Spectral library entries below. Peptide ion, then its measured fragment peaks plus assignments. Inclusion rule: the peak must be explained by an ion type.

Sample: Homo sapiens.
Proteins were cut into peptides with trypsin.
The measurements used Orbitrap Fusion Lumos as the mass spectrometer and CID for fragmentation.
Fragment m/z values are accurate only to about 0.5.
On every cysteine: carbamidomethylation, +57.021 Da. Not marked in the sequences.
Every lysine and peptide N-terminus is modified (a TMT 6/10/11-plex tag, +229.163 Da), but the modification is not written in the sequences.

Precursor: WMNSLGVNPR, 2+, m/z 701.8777
255.11 Th, 12 <y2-NH3>
272.18 Th, 10 <y2>
388.25 Th, 10 <a1>
416.27 Th, 26 <b1>
542.31 Th, 18 <y5>
547.33 Th, 18 <b2>
655.39 Th, 28 <y6>
661.34 Th, 21 <b3>
693.11 Th, 100 <prec-H2O++>
742.48 Th, 21 <y7>
748.39 Th, 12 <b4>
856.50 Th, 39 <y8>
861.48 Th, 21 <b5>
918.52 Th, 30 <b6>
969.61 Th, 17 <y9-H2O>
987.56 Th, 73 <y9>
1017.59 Th, 38 <b7>
1131.62 Th, 66 <b8>
Posterior probability: 99%

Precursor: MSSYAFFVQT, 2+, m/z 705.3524
230.13 Th, 3 <y2-H2O>
248.14 Th, 4 <y2>
329.22 Th, 1 <y3-H2O>
347.26 Th, 2 <y3>
476.27 Th, 1 <y4-H2O>
494.32 Th, 5 <y4>
696.47 Th, 100 <prec-H2O++>
698.34 Th, 1 <b4>
769.43 Th, 4 <b5>
916.55 Th, 18 <b6>
1063.61 Th, 15 <b7>
1162.64 Th, 26 <b8>
Posterior probability: 99%

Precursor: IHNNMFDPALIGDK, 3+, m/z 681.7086
354.90 Th, 6 <b4++>
376.28 Th, 13 <y1>
472.10 Th, 22 <y7++>
491.36 Th, 16 <y2>
493.93 Th, 6 <b6++>
548.40 Th, 85 <y3>
549.36 Th, 30 <y3 iso1>
551.54 Th, 62 <b7++>
600.21 Th, 15 <b8++>
635.34 Th, 28 <b9++>
661.42 Th, 38 <y4>
662.38 Th, 21 <y4 iso1>
692.23 Th, 70 <b10++>
748.87 Th, 100 <b11++>
774.50 Th, 7 <y5>
825.55 Th, 6 <b13-H2O++>
942.62 Th, 11 <y7>
1101.58 Th, 14 <b7>
Posterior probability: 99%

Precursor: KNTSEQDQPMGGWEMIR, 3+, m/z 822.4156
509.85 Th, 11 <b5++>
559.31 Th, 8 <a1>
573.87 Th, 13 <b6++>
631.40 Th, 100 <b7++>
695.40 Th, 45 <b8++>
791.49 Th, 40 <y6>
848.51 Th, 16 <y7>
979.51 Th, 8 <y8>
1023.96 Th, 9 <b14++>
1076.58 Th, 50 <y9>
1077.64 Th, 8 <y9 iso1>
1187.55 Th, 20 <y10-NH3>
1204.60 Th, 33 <y10>
1389.75 Th, 9 <b8>
Posterior probability: 99%